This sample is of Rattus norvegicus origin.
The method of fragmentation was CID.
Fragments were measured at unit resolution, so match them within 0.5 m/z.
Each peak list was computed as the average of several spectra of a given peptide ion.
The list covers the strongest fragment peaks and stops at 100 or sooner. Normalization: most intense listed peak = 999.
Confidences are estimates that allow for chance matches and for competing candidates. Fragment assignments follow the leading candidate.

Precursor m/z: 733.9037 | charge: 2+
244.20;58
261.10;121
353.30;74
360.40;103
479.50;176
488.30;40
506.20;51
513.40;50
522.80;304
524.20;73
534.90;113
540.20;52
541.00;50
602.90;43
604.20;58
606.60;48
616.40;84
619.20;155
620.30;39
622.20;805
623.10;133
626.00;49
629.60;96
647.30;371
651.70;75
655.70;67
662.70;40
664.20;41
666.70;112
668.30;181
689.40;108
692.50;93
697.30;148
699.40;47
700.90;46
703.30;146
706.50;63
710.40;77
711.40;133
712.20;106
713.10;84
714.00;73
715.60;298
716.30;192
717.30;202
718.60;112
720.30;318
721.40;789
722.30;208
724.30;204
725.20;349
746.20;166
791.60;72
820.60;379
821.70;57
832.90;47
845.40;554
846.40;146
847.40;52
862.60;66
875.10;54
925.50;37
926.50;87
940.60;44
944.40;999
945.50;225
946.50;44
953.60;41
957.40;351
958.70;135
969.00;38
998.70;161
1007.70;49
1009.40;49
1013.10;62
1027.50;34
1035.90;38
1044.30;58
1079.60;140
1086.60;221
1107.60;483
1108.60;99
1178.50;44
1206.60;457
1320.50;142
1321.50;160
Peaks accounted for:
261.10: y2 +NK
360.40: y3 +V
622.20: y5 +VY
721.40: y6 +V
820.60: y7 +V
957.40: y8 +H
479.50: y8^2+
1086.60: y9 +E
647.30: b6
746.20: b7 +V
845.40: b8 +V
944.40: b9 +V
1107.60: b10 +Y
1206.60: b11 +V
1320.50: b12 +N
244.20: y2-NH3
506.20: y4-NH3
940.60: y8-NH3
534.90: y9-H2O^2+
926.50: b9-H2O
353.30: a4
725.20: precursor-H2O^2+
623.10: y5 iso1
722.30: y6 iso1
821.70: y7 iso1
846.40: b8 iso1
945.50: b9 iso1
1108.60: b10 iso1
Peptide matches: {"Q(-17.03)IGVEHVVVYVNK": 0.99}
Molecular formula: C68H107N17O19
Backbone bonds with an ion: 9 of 12
Species: Rattus norvegicus